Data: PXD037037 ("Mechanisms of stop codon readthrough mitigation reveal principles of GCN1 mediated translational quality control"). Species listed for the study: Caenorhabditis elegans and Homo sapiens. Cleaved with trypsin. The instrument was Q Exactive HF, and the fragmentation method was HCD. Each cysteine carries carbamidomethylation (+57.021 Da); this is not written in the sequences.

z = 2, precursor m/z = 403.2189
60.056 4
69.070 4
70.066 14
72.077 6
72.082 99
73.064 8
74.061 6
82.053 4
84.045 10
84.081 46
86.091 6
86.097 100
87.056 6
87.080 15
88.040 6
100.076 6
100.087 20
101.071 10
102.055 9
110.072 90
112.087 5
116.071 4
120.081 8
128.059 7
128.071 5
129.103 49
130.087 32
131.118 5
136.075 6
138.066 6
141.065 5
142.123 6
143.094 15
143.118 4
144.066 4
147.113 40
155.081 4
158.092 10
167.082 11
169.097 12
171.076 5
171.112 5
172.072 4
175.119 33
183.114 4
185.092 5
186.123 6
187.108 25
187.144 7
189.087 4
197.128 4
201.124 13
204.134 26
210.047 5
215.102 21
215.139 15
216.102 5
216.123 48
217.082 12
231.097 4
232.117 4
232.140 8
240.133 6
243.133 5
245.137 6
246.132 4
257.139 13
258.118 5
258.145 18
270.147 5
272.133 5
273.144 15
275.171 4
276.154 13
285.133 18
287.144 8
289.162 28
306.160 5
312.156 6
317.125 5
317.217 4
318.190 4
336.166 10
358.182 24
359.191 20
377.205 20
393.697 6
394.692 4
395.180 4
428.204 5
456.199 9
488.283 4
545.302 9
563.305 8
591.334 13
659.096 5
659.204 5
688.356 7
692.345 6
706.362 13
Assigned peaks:
  147.113 y1
  276.154 y2
  377.205 y3
  591.334 y5
  706.362 y6
  215.102 b2
  129.103 y1-H2O
  130.087 y1-NH3
  258.145 y2-H2O
  359.191 y3-H2O
  688.356 y6-H2O
  187.108 a2
  72.082 immonium V
  74.061 immonium T
  84.045 immonium E-H2O
  84.081 immonium K-NH3
  86.097 immonium L/I
  88.040 immonium D
  102.055 immonium E
Proposed peptide: VDTLTEK 0.95
Modifications: none
Matched intensity: 42%
Organism: Caenorhabditis elegans
Residues whose order the peaks leave open: T3-L4